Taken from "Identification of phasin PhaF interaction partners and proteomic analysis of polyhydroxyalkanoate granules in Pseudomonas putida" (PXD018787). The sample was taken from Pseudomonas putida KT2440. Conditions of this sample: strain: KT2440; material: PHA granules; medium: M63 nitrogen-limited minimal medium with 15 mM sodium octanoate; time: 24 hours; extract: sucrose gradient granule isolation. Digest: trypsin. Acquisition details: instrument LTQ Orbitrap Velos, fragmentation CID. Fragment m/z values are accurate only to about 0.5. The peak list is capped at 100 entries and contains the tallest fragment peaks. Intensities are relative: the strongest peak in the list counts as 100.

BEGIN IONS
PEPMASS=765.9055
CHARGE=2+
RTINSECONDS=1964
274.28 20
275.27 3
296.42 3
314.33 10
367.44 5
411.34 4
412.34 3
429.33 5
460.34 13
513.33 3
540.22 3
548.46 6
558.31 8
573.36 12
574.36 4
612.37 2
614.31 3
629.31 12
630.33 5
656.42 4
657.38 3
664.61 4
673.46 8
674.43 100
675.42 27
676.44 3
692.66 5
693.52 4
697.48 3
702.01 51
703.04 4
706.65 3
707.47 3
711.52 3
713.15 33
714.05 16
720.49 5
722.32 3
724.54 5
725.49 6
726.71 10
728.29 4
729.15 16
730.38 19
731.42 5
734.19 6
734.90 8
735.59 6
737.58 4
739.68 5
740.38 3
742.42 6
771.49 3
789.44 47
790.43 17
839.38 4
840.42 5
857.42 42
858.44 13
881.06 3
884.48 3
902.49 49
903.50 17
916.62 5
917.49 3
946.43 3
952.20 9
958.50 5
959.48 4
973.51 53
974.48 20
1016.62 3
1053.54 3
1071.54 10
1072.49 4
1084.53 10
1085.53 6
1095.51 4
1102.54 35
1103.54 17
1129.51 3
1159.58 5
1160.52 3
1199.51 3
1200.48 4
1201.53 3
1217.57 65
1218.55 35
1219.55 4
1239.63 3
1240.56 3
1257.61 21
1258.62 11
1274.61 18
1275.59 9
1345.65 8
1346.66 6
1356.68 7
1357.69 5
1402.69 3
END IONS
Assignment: [Carbamidomethyl]-KKDEALDTLGEVR
ID confidence: 0.50
Next best: KK[Carbamidomethyl]DEALDTLGEVR (confidence 0.15); K[Carbamidomethyl]KDEALDTLGEVR (confidence 0.10)
Observed mass: 1529.796 Da
Peaks accounted for (top candidate):
* 274.28 = y2
* 460.34 = y4
* 573.36 = y5
* 674.43 = y6
* 789.44 = y7
* 902.49 = y8
* 973.51 = y9
* 1102.54 = y10
* 1217.57 = y11
* 1345.65 = y12
* 314.33 = b2
* 429.33 = b3
* 558.31 = b4
* 629.31 = b5
* 742.42 = b6
* 857.42 = b7
* 958.50 = b8
* 1071.54 = b9
* 1257.61 = b11
* 1356.68 = b12
* 656.42 = y6-H2O
* 771.49 = y7-H2O
* 884.48 = y8-H2O
* 1084.53 = y10-H2O
* 1199.51 = y11-H2O
* 540.22 = b4-H2O
* 612.37 = b5-NH3
* 839.38 = b7-H2O
* 840.42 = b7-NH3
* 1053.54 = b9-H2O
* 1239.63 = b11-H2O
* 574.36 = y5 M+1
* 630.33 = b5 M+1
* 675.42 = y6 M+1
* 790.43 = y7 M+1
* 858.44 = b7 M+1
* 903.50 = y8 M+1
* 974.48 = y9 M+1
* 1072.49 = b9 M+1
* 1103.54 = y10 M+1
* 1218.55 = y11 M+1
* 1258.62 = b11 M+1
* 1346.66 = y12 M+1
* 1357.69 = b12 M+1